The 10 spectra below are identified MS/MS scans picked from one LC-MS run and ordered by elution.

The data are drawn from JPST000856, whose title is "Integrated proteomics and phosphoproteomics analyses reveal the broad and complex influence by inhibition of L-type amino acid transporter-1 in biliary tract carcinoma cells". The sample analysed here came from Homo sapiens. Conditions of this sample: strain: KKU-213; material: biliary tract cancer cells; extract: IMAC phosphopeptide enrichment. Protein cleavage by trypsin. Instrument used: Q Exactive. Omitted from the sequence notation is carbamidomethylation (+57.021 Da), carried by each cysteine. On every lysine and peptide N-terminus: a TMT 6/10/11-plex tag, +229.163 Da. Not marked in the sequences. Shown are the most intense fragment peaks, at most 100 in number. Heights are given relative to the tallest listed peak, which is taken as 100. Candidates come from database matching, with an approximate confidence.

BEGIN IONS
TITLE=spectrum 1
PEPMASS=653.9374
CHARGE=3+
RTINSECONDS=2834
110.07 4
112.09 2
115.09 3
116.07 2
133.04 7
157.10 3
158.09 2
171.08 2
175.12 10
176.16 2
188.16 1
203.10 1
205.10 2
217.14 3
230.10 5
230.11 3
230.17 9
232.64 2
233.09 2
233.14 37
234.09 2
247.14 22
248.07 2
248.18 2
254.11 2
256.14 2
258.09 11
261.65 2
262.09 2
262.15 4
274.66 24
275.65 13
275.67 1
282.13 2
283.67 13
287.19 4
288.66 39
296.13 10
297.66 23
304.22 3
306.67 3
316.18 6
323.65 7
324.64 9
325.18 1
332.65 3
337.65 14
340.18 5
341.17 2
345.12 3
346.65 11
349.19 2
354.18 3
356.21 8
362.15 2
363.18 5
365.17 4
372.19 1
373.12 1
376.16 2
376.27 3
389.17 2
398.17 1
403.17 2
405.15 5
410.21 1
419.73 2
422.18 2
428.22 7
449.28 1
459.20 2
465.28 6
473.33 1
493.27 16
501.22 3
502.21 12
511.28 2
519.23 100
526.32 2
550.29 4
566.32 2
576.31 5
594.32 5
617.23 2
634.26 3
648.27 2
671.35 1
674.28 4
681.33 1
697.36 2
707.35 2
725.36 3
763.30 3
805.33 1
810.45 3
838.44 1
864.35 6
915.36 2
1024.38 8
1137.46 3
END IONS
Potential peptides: {"GS(+79.97)HTMLCTEDPCSR": "near certain"}
Matched intensity: 56%
Bond coverage: 12 of 13
Fragment matches: y1 = 175.12 | y2 = 262.15 | y3 = 422.18 | y4 = 519.23 | y5 = 634.26 | y6 = 763.30 | y7 = 864.35 | y8 = 1024.38 | y9 = 1137.46 | b1 = 287.19 | b3++ = 296.13 | b4++ = 346.65 | y1-NH3 = 158.09 | y3-NH3 = 405.15 | y4-H2O = 501.22 | y4-NH3 = 502.21 | y5-NH3 = 617.23 | b2-H3PO4 = 356.21 | b3-H3PO4 = 493.27 | b3-H3PO4++ = 247.14 | b4-H3PO4 = 594.32 | b4-H2O = 674.28 | b4-H3PO4++ = 297.66 | b4-H2O++ = 337.65 | b5-H3PO4 = 725.36 | b5-H2O = 805.33 | b5-H3PO4++ = 363.18 | b5-H2O++ = 403.17 | b6-H3PO4 = 838.44 | b6-H3PO4++ = 419.73 | int TM-CO = 205.10 | int PC-CO = 230.10 | int TM = 233.09 | int CT-CO = 234.09 | int CS = 248.07 | int PC = 258.09 | int CT = 262.09 | int PCS = 345.12 | int DPC = 373.12 | H immonium = 110.07 | R-NH3 immonium = 112.09 | C(cam) immonium = 133.04 | tag ion = 230.17

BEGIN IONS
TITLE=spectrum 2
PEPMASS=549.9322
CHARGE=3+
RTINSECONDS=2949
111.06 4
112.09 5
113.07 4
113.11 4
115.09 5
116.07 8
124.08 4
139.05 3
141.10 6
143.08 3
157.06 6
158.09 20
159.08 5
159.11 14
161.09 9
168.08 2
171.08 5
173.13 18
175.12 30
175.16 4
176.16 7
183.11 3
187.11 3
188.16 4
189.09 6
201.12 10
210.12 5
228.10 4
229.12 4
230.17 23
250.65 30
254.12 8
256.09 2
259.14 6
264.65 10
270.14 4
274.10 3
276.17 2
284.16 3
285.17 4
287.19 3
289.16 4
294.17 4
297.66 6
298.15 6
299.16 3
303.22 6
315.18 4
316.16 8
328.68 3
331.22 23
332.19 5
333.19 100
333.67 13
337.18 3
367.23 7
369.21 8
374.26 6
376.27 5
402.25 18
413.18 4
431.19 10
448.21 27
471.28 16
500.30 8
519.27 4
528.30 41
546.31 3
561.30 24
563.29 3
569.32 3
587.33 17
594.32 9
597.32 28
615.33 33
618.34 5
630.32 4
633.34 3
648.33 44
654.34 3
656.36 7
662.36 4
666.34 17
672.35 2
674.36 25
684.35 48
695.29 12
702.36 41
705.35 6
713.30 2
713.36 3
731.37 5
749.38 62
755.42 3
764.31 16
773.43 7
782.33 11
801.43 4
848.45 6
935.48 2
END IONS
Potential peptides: {"TAS(+79.97)GSSVTSLDGTR": "very likely"}
Matched intensity: 61%
Bond coverage: 11 of 13
Fragment matches: y1 = 175.12 | y2 = 276.17 | y3 = 333.19 | y4 = 448.21 | y5 = 561.30 | y6 = 648.33 | y7 = 749.38 | y8 = 848.45 | y9 = 935.48 | b1 = 331.22 | b2 = 402.25 | b5 = 713.30 | y1-NH3 = 158.09 | y2-NH3 = 259.14 | y3-H2O = 315.18 | y3-NH3 = 316.16 | y4-NH3 = 431.19 | y6-H2O = 630.32 | y7-H2O = 731.37 | b3-H3PO4 = 471.28 | b4-H3PO4 = 528.30 | b5-H3PO4 = 615.33 | b5-H2O = 695.29 | b6-H3PO4 = 702.36 | b6-H2O = 782.33 | b7-H3PO4 = 801.43 | a1 = 303.22 | a2 = 374.26 | int GT = 159.08 | int SV-CO = 159.11 | int TS-CO = 161.09 | int TS-H2O = 171.08 | int VT-CO = 173.13 | int VT-H2O = 183.11 | int SV = 187.11 | int TS = 189.09 | int VT = 201.12 | int LD = 229.12 | int DGT-H2O = 256.09 | int DGT = 274.10 | R-NH3 immonium = 112.09 | tag ion = 230.17

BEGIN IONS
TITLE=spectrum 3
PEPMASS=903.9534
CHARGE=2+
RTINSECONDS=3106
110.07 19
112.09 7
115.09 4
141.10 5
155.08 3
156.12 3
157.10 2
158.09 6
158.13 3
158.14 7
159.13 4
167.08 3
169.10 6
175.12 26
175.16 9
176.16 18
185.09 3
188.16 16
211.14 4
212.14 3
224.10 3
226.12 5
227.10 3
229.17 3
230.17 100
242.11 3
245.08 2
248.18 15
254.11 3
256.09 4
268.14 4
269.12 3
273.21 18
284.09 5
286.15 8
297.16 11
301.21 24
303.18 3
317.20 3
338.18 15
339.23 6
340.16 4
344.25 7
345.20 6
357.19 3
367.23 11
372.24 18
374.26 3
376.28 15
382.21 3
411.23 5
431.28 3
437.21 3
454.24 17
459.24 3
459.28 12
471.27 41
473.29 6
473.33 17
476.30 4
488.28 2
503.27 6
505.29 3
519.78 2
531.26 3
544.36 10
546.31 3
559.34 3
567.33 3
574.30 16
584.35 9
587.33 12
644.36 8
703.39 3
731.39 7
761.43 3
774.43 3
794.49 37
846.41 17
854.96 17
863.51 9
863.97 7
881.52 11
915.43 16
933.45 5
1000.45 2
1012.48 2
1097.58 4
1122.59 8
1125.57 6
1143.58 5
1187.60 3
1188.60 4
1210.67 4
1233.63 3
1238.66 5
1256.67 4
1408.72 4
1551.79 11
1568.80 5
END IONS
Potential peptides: {"AASQGSDS(+79.97)PLLPAQR": "near certain"}
Matched intensity: 57%
Bond coverage: 12 of 14
Fragment matches: y1 = 175.12 | y2 = 303.18 | y4 = 471.27 | y5 = 584.35 | y7 = 794.49 | b1 = 301.21 | b2 = 372.24 | b3 = 459.28 | b4 = 587.33 | b5 = 644.36 | b6 = 731.39 | b7 = 846.41 | y1-NH3 = 158.09 | y2-NH3 = 286.15 | y3-NH3 = 357.19 | y4-NH3 = 454.24 | y5-NH3 = 567.33 | y8-H3PO4 = 863.51 | y11-H3PO4 = 1122.59 | y14-H3PO4 = 1408.72 | b8-H3PO4 = 915.43 | b9-H3PO4 = 1012.48 | b10-H3PO4 = 1125.57 | b11-H3PO4 = 1238.66 | a1 = 273.21 | a2 = 344.25 | a3 = 431.28 | a4 = 559.34 | a6 = 703.39 | prec-H3PO4++ = 854.96 | int PA-CO = 141.10 | int PA = 169.10 | int PL = 211.14 | int PAQ = 297.16 | R-NH3 immonium = 112.09 | tag ion = 230.17

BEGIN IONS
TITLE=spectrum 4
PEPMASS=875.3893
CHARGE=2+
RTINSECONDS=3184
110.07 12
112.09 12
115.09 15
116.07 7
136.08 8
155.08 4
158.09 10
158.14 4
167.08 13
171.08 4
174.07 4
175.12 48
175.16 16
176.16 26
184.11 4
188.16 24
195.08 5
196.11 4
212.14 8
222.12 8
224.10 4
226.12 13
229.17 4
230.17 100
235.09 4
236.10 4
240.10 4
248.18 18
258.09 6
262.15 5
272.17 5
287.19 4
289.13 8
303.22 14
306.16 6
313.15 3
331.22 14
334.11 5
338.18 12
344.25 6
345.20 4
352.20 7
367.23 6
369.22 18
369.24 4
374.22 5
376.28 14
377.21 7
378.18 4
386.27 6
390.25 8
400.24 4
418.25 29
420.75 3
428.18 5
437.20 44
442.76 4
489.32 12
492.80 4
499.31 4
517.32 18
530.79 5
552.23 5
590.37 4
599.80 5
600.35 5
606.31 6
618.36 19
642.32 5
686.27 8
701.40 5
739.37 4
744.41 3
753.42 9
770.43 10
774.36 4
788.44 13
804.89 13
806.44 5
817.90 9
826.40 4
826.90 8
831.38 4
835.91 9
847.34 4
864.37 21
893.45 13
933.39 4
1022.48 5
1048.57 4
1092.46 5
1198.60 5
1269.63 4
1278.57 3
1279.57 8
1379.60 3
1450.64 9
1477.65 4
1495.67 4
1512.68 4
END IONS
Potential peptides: {"TSVTTS(+79.97)PQSDMMR": "very likely"}
Matched intensity: 45%
Bond coverage: 9 of 12
Fragment matches: y1 = 175.12 | y2 = 306.16 | y3 = 437.20 | y4 = 552.23 | y7 = 864.37 | b1 = 331.22 | b2 = 418.25 | b3 = 517.32 | b4 = 618.36 | y1-NH3 = 158.09 | y2-NH3 = 289.13 | y7-NH3 = 847.34 | y8-H3PO4 = 933.39 | b2-H2O = 400.24 | b3-H2O = 499.31 | b4-H2O = 600.35 | b5-H2O = 701.40 | b6-H3PO4 = 788.44 | a1 = 303.22 | a2 = 390.25 | a3 = 489.32 | a4 = 590.37 | prec-H3PO4++ = 826.40 | int PQS = 313.15 | int SDM = 334.11 | int PQSD = 428.18 | R-NH3 immonium = 112.09 | tag ion = 230.17

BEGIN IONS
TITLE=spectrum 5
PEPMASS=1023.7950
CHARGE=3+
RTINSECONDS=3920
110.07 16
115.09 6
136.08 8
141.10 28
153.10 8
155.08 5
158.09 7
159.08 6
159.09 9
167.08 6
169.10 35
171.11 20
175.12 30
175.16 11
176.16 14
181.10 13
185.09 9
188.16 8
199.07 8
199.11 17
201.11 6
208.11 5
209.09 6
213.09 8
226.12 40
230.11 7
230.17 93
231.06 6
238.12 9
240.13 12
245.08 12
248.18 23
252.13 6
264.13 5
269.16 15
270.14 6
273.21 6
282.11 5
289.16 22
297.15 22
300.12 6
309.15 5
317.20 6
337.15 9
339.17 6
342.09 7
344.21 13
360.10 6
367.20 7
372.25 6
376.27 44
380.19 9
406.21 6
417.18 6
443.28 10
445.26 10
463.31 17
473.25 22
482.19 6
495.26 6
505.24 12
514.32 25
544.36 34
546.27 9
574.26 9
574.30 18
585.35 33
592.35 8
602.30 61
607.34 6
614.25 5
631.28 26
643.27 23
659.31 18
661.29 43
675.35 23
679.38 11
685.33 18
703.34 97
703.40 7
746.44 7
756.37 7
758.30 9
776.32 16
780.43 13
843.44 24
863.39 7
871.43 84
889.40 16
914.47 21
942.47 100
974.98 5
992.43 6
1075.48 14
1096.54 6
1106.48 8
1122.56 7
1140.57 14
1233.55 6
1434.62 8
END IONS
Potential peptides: {"NEETPAAPTPAGATGGSSAWLDSS(+79.97)SENR": "very likely"}
Matched intensity: 55%
Bond coverage: 10 of 27
Fragment matches: y1 = 175.12 | y2 = 289.16 | y4 = 505.24 | b1 = 344.21 | b2 = 473.25 | b3 = 602.30 | b4 = 703.34 | b6 = 871.43 | b7 = 942.47 | b9 = 1140.57 | y1-NH3 = 158.09 | y5-H3PO4 = 574.26 | y6-H3PO4 = 661.29 | y7-H3PO4 = 776.32 | y8-H3PO4 = 889.40 | y9-H3PO4 = 1075.48 | y11-H3PO4 = 1233.55 | y14-H3PO4 = 1434.62 | b4-H2O = 685.33 | b9-H2O = 1122.56 | a2 = 445.26 | a3 = 574.30 | a4 = 675.35 | a6 = 843.44 | a7 = 914.47 | int PAG = 226.12 | int GAT = 230.11 | int PAA = 240.13 | int TPA-H2O = 252.13 | int TPA = 270.14 | int PAGA = 297.15 | int APTP = 367.20 | int PTPAGA = 495.26 | W immonium = 159.09 | tag ion = 230.17

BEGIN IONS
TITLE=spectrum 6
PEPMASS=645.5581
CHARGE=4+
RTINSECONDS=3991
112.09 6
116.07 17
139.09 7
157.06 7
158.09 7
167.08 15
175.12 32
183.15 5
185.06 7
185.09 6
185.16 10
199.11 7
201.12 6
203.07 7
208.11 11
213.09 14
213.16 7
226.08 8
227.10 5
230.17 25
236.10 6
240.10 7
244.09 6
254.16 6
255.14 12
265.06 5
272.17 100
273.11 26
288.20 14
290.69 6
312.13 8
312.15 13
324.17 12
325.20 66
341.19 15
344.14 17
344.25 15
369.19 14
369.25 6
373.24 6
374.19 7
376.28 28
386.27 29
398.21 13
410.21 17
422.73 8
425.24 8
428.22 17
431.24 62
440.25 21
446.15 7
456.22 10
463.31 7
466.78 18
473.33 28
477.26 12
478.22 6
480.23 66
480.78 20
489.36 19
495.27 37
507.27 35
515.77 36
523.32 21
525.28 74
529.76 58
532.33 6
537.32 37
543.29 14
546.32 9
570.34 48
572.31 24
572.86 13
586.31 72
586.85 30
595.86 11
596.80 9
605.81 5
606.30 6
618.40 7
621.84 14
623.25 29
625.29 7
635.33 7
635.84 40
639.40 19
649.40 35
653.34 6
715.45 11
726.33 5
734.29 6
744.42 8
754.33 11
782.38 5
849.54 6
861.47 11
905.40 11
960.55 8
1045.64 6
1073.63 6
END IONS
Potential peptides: {"RPPS(+79.97)PDVIVLSDNEQPSS(+79.97)PR": "near certain"}
Matched intensity: 58%
Bond coverage: 10 of 19
Fragment matches: y1 = 175.12 | y2 = 272.17 | y5 = 623.25 | y5++ = 312.13 | b1 = 386.27 | b3++ = 290.69 | b4++ = 374.19 | b6++ = 480.23 | b7++ = 529.76 | b8++ = 586.31 | b9++ = 635.84 | y1-NH3 = 158.09 | y2-H2O = 254.16 | y2-NH3 = 255.14 | y3-H3PO4 = 341.19 | y4-H3PO4 = 428.22 | y5-H3PO4 = 525.28 | y6-H3PO4 = 653.34 | y6-NH3 = 734.29 | y7-H3PO4 = 782.38 | b4-H3PO4 = 649.40 | b4-H3PO4++ = 325.20 | b6-H3PO4 = 861.47 | b6-H3PO4++ = 431.24 | b7-H3PO4 = 960.55 | b7-H3PO4++ = 480.78 | b8-H3PO4 = 1073.63 | b8-H3PO4++ = 537.32 | b9-H3PO4++ = 586.85 | b12-H3PO4++ = 744.42 | int PS-H2O = 167.08 | int SD-H2O = 185.06 | int PS = 185.09 | int VI-CO = 185.16 | int LS = 201.12 | int SD = 203.07 | int PD = 213.09 | int VI = 213.16 | int NE-H2O = 226.08 | int NE = 244.09 | int PS(+79.97) = 265.06 | int PDV = 312.15 | int PDVI = 425.24 | int SDNE = 446.15 | R-NH3 immonium = 112.09 | tag ion = 230.17

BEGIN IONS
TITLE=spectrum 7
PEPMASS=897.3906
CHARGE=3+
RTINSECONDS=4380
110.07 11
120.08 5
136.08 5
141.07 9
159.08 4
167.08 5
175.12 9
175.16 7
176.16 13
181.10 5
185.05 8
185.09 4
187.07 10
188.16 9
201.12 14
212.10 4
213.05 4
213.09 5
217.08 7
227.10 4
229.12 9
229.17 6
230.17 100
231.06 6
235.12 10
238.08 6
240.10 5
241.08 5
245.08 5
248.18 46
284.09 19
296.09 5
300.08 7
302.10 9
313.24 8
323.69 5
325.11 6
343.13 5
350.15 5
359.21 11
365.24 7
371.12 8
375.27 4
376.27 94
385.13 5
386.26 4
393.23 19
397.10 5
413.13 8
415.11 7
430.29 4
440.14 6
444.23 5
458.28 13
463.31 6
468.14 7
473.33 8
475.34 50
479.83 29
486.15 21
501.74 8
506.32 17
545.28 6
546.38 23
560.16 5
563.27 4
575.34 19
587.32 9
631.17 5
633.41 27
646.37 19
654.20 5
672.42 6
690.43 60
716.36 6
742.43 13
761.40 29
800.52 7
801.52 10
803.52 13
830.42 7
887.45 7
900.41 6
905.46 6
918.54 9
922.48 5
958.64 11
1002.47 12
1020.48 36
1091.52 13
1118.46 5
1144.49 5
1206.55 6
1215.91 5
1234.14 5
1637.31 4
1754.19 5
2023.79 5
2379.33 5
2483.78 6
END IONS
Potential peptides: {"YLS(+79.97)ADSGDADDS(+79.97)DADLGSAVK": "near certain"}
Matched intensity: 49%
Bond coverage: 10 of 20
Fragment matches: y1 = 376.27 | y2 = 475.34 | y3 = 546.38 | y4 = 633.41 | y5 = 690.43 | y6 = 803.52 | y7 = 918.54 | b1 = 393.23 | b2 = 506.32 | b8 = 1118.46 | y5-H2O = 672.42 | y10-H3PO4++ = 587.32 | b3-H3PO4 = 575.34 | b4-H3PO4 = 646.37 | b5-H3PO4 = 761.40 | b7-H3PO4 = 905.46 | b8-H3PO4 = 1020.48 | b9-H3PO4 = 1091.52 | b10-H3PO4 = 1206.55 | a1 = 365.24 | int DAD = 302.10 | Y immonium = 136.08 | tag ion = 230.17

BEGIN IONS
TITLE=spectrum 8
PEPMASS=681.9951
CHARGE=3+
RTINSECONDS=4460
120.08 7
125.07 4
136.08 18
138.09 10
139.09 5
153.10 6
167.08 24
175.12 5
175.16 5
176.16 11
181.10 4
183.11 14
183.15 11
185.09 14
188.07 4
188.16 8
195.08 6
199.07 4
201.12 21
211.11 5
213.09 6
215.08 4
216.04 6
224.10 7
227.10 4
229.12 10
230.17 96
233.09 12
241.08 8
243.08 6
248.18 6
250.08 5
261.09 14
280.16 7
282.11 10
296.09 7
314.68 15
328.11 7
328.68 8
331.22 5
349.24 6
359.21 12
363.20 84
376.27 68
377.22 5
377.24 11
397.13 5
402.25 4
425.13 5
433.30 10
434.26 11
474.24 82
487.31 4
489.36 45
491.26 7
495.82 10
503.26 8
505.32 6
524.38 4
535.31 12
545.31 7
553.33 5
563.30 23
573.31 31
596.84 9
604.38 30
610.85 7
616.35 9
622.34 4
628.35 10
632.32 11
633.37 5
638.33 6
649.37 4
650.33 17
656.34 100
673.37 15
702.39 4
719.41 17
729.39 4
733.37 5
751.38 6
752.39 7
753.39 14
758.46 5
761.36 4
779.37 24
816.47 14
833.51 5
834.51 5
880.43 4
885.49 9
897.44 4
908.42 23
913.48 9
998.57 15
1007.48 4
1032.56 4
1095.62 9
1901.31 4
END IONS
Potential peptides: {"EDVT(+79.97)PPLS(+79.97)PDDLK": "near certain"}
Matched intensity: 43%
Bond coverage: 8 of 12
Fragment matches: y1 = 376.27 | y2 = 489.36 | y3 = 604.38 | y4 = 719.41 | y5 = 816.47 | b1 = 359.21 | b2 = 474.24 | b3 = 573.31 | y4-NH3 = 702.39 | y6-H3PO4 = 885.49 | y7-H3PO4 = 998.57 | y8-H3PO4 = 1095.62 | y9-H3PO4++ = 596.84 | b4-H3PO4 = 656.34 | b5-H3PO4 = 753.39 | a1 = 331.22 | a3 = 545.31 | int PDD = 328.11 | tag ion = 230.17

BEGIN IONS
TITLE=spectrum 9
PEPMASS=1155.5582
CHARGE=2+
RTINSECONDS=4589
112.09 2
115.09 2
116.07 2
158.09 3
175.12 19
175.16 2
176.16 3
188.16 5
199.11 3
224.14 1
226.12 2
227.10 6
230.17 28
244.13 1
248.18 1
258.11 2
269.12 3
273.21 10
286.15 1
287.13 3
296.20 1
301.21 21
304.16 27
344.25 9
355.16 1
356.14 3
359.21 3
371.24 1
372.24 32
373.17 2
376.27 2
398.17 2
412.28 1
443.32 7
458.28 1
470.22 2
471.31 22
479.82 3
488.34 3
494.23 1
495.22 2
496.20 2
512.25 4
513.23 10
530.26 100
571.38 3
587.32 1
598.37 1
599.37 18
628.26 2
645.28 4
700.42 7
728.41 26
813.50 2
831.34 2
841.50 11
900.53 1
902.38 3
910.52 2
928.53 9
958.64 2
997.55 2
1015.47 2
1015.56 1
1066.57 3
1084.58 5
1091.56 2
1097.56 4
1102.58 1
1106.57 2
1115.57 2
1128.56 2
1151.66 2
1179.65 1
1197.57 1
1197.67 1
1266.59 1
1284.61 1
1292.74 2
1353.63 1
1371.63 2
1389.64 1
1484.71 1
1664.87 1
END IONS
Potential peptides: {"AAVQELSSS(+79.97)ILAGEDPEER": "near certain"}
Matched intensity: 85%
Bond coverage: 16 of 18
Fragment matches: y1 = 175.12 | y2 = 304.16 | y4 = 530.26 | y5 = 645.28 | y7 = 831.34 | y8 = 902.38 | y9 = 1015.47 | y10 = 1128.56 | b1 = 301.21 | b2 = 372.24 | b3 = 471.31 | b4 = 599.37 | b5 = 728.41 | b6 = 841.50 | b7 = 928.53 | b8 = 1015.56 | y1-NH3 = 158.09 | y2-H2O = 286.15 | y2-NH3 = 287.13 | y4-H2O = 512.25 | y4-NH3 = 513.23 | y5-NH3 = 628.26 | y11-H3PO4 = 1197.57 | y12-H3PO4 = 1284.61 | y13-H3PO4 = 1371.63 | y14-H3PO4 = 1484.71 | b7-H2O = 910.52 | b8-H2O = 997.55 | b9-H3PO4 = 1084.58 | b10-H3PO4 = 1197.67 | a1 = 273.21 | a2 = 344.25 | a3 = 443.32 | a4 = 571.38 | a5 = 700.42 | a6 = 813.50 | a7 = 900.53 | prec-H3PO4++ = 1106.57 | int PE-CO = 199.11 | int PE = 227.10 | int QE = 258.11 | int PEE = 356.14 | R-NH3 immonium = 112.09 | tag ion = 230.17

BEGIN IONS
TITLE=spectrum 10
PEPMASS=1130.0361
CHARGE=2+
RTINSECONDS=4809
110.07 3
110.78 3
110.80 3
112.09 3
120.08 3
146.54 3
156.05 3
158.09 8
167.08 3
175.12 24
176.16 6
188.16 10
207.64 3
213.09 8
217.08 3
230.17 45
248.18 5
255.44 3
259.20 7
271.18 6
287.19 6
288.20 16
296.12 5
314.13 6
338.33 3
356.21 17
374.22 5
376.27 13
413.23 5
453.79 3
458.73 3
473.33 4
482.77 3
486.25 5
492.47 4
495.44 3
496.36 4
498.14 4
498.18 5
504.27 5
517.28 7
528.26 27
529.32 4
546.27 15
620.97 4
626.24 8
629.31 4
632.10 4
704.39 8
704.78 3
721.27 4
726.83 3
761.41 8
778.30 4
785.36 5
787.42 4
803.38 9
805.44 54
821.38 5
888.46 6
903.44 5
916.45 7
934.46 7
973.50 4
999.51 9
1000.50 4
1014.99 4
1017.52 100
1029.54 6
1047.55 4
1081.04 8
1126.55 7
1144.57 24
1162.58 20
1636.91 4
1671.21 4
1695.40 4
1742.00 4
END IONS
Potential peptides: {"GS(+79.97)GDTSSLIDPDTSLSELR": "very likely", "GSGDT(+79.97)SSLIDPDTSLSELR": "long shot"}
The doubt is over which residue is modified.
Matched intensity: 65%
Bond coverage: 9 of 18
Fragment matches, taking the likeliest candidate: y1 = 175.12 | y2 = 288.20 | y4 = 504.27 | y6 = 704.39 | y7 = 805.44 | y9 = 1017.52 | y17++ = 903.44 | b1 = 287.19 | b4 = 626.24 | y1-NH3 = 158.09 | y2-NH3 = 271.18 | y7-H2O = 787.42 | y9-H2O = 999.51 | y9-NH3 = 1000.50 | b2-H3PO4 = 356.21 | b3-H3PO4 = 413.23 | b4-H3PO4 = 528.26 | b5-H3PO4 = 629.31 | b7-H3PO4 = 803.38 | b8-H3PO4 = 916.45 | b9-H3PO4 = 1029.54 | b10-H3PO4 = 1144.57 | a1 = 259.20 | prec-H3PO4++ = 1081.04 | int DP = 213.09 | int DT = 217.08 | int PDT-H2O = 296.12 | int PDT = 314.13 | R-NH3 immonium = 112.09 | tag ion = 230.17